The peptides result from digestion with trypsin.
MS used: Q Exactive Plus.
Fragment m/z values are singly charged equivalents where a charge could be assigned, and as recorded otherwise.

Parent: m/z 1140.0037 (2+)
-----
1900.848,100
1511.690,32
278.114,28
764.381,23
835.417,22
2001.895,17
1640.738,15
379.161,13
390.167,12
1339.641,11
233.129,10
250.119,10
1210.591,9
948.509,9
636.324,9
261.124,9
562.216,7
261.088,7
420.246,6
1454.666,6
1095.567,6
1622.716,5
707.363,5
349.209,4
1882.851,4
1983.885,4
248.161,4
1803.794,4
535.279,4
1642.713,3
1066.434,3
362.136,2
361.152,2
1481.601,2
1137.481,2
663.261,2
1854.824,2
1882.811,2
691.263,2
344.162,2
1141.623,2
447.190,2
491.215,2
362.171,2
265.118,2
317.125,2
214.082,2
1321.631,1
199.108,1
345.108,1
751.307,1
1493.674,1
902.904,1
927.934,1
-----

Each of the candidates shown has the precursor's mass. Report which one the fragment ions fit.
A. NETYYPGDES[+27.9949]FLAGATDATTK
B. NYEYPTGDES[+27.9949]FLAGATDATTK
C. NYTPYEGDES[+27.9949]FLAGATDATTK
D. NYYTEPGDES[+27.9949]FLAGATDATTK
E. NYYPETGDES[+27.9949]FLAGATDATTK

C
The number of matched b and y ions is 14 for A, 16 for B, 20 for C, 16 for D and 16 for E.

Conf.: fairly confident
Fragment matches: 199.11 is internal-TP, 233.13 is internal-PY-CO, 248.16 is y2, 250.12 is a2, 261.09 is b2-NH3, 261.12 is internal-PY, 265.12 is internal-YT, 278.11 is b2, 344.16 is internal-YTP-H2O, 349.21 is y3, 361.15 is b3-H2O, 362.14 is b3-NH3, 362.17 is internal-YTP, 379.16 is b3, 390.17 is internal-PYE, 420.25 is y4, 447.19 is internal-PYEG, 491.22 is internal-TPYE, 535.28 is y5, 562.22 is internal-PYEGD, 636.32 is y6, 691.26 is internal-PYEGDE, 707.36 is y7, 764.38 is y8, 835.42 is y9, 948.51 is y10, 1095.57 is y11, 1210.59 is y12, 1321.63 is y13-H2O, 1339.64 is y13, 1454.67 is y14, 1493.67 is y15-H2O, 1511.69 is y15, 1622.72 is y16-H2O, 1640.74 is y16, 1803.79 is y17, 1882.85 is y18-H2O, 1900.85 is y18, 1983.89 is y19-H2O, 2001.90 is y19